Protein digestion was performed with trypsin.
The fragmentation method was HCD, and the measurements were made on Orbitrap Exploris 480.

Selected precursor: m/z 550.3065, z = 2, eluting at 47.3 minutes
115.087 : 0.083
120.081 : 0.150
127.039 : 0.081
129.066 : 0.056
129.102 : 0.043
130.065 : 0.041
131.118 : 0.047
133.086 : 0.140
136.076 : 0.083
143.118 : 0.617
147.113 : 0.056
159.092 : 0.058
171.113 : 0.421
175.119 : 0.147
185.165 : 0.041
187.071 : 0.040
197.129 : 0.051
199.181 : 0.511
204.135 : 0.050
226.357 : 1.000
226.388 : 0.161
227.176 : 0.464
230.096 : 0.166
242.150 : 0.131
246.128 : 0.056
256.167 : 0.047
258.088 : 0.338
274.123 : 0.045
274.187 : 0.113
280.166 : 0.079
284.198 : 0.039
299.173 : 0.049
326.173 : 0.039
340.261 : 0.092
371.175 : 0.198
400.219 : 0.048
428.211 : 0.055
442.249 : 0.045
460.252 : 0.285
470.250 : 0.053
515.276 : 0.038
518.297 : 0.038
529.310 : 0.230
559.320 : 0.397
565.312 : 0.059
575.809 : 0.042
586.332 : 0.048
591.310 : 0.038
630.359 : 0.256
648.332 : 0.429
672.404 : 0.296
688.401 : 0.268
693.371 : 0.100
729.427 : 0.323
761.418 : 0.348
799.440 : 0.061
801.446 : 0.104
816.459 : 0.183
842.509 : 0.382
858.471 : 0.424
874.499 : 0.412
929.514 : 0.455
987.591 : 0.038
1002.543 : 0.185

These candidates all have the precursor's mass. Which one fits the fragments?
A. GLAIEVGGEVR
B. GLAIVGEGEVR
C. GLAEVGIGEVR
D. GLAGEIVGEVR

Candidate D, GLAGEIVGEVR.

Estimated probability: 90%
Annotated peaks: 143.118 a2 | 929.514 y9 | 858.471 y8 | 171.113 b2 | 559.320 y5 | 672.404 y6 | 460.252 y4 | 175.119 y1 | 242.150 b3 | 274.187 y2 | 801.446 y7 | 280.166 y5^2 | 428.211 b5 | 299.173 b4 | 400.219 a5
Apparently also in the isolation window: LLIIGNSSVGK, 2+, precursor 550.84. Ions: 147.113 y1 | 204.135 y2 | 227.176 b2 | 340.261 b3 | 591.310 y6 | 648.332 y7 | 761.418 y8 | 874.499 y9 | 987.591 y10